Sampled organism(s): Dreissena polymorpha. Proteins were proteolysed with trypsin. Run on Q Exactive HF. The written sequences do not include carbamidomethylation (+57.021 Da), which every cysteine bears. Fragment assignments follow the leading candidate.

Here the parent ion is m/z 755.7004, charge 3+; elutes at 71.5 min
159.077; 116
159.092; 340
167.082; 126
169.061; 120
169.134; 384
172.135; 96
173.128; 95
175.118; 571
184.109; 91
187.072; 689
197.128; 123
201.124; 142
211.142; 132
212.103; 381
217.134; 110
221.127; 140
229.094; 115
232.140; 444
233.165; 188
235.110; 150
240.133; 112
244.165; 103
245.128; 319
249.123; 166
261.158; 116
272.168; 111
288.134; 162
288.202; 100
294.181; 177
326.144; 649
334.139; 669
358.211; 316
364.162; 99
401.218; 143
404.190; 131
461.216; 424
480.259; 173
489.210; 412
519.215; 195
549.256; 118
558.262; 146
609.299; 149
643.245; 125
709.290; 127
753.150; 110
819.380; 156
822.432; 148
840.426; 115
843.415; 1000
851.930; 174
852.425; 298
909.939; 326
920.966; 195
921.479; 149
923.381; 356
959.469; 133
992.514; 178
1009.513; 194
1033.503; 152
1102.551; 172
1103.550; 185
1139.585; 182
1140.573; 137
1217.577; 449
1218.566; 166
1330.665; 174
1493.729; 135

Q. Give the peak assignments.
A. y2 (294.181), y3 (480.259), y4 (609.299), y6 (843.415), y8 (1102.551), y9 (1217.577), y10 (1330.665), y11 (1493.729), y14(2+) (909.939), b2 (187.072), b3 (334.139), b2-H2O (169.061), a2 (159.077), int. PNN (326.144), int. FIP (358.211), int. PHE (364.162), int. PNNY (489.210), imm W (159.092), y8 M+1 (1103.550)

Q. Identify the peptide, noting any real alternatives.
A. EGFIPNNYIDMKPHEWFK
Assignment confidence: near certain, 99%

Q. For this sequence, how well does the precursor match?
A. The theoretical value, m/z 755.6981, yields a relative error of +3.0 ppm.

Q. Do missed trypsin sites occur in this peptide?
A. No missed sites.